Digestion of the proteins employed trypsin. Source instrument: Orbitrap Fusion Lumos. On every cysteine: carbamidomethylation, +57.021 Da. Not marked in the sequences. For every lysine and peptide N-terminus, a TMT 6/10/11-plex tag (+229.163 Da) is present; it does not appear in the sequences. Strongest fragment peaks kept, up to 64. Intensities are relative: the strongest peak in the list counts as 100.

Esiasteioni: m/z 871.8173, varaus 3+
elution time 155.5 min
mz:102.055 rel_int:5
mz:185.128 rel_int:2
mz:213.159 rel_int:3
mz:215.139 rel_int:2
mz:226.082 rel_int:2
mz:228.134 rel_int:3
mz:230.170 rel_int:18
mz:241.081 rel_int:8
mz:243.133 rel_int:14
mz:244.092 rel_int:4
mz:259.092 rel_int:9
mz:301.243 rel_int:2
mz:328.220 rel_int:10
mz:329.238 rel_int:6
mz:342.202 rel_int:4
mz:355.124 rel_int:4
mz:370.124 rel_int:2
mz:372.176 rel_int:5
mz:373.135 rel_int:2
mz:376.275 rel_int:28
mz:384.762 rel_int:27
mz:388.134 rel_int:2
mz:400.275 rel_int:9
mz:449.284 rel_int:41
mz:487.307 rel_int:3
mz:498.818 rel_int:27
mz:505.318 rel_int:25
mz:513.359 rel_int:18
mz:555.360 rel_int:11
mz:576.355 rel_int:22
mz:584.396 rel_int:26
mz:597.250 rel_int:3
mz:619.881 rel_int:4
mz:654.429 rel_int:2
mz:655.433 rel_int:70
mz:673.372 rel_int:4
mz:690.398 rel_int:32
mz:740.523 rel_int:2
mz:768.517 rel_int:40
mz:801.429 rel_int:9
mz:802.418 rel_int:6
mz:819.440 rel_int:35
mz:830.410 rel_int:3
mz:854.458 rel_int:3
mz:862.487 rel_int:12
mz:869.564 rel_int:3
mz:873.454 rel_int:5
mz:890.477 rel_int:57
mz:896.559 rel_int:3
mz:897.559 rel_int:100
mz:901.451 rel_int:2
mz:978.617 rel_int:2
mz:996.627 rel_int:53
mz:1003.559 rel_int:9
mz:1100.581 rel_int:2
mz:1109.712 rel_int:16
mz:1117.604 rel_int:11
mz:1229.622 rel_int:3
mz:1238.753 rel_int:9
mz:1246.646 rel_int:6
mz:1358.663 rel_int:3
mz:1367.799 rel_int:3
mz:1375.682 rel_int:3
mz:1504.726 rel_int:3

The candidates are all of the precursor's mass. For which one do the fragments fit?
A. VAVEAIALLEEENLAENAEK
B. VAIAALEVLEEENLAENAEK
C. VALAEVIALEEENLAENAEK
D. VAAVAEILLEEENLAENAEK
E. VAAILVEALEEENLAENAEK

The answer is VAIAALEVLEEENLAENAEK, option B. In terms of matched b and y ions, the counts are 17 for A, 22 for B, 19 for C, 17 for D and 18 for E.

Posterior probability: 99%
Peak labels: 897.559 [b7], 655.433 [b5], 890.477 [y6], 996.627 [b8], 768.517 [b6], 819.440 [y5], 690.398 [y4], 376.275 [y1], 584.396 [b4], 505.318 [y2], 576.355 [y3], 513.359 [b3], 230.170 [whole tag], 1109.712 [b9], 243.133 [internal LE], 1117.604 [y8], 400.275 [b2], 1238.753 [b10], 259.092 [internal EE], 801.429 [y5-H2O], 1003.559 [y7], 241.081 [internal EE-H2O], 802.418 [y5-NH3], 1246.646 [y9], 329.238 [b1], 102.055 [imm E], 372.176 [internal LEE], 873.454 [y6-NH3], 673.372 [y4-NH3], 355.124 [internal EEN-H2O], 244.092 [internal EN], 342.202 [internal LEV], 869.564 [a7], 228.134 [internal NL], 1375.682 [y10], 213.159 [internal VL], 1229.622 [y9-NH3], 487.307 [y2-H2O], 1504.726 [y11], 1358.663 [y10-NH3], 1367.799 [b11], 740.523 [a6], 226.082 [internal EN-H2O], 185.128 [internal AI], 388.134 [internal EEE], 1100.581 [y8-NH3], 373.135 [internal EEN], 301.243 [a1], 370.124 [internal EEE-H2O], 215.139 [internal LE-CO], 978.617 [b8-H2O]